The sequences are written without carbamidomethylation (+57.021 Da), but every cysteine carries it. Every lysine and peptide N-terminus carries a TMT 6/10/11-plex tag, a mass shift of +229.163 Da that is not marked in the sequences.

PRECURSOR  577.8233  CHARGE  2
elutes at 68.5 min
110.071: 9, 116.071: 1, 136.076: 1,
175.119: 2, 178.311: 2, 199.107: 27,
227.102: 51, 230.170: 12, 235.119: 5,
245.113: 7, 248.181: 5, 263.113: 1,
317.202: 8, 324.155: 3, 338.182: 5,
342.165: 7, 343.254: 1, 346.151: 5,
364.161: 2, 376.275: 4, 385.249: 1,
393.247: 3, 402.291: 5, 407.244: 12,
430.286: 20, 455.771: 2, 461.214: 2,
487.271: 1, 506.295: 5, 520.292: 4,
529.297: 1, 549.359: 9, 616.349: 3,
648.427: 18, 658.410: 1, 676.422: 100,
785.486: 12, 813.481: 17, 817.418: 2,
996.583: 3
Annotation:
y1 116.071
y2 245.113
y3 342.165
b1 317.202
b2 430.286
b4 676.422
b5 813.481
b5^2 407.244
b6^2 455.771
b7^2 520.292
y2-H2O 227.102
y3-H2O 324.155
y4-H2O 461.214
b4-H2O 658.410
a2 402.291
a3 549.359
a4 648.427
a5 785.486
int HP 235.119
int HPE-H2O 346.151
int HPE 364.161
imm H 110.071
tag ion 230.170
Putative peptide: SIFVHPEP (prob. 0.99)
PTMs: only the fixed ones | Molecular formula: C52[13C]4H84N11[15N]O14 | Precursor mass error: -1.2 ppm | Matched intensity: 82% | Source protein: Long-chain-fatty-acid--CoA ligase 5 (Acsl5, Q8JZR0) | Position in protein: 640-647 | Species: Mus musculus

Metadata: organism=Mus musculus. Experimental condition: material: jejunal tissue. The protease used was trypsin. The instrument was Orbitrap Fusion Lumos, and the fragmentation method was HCD.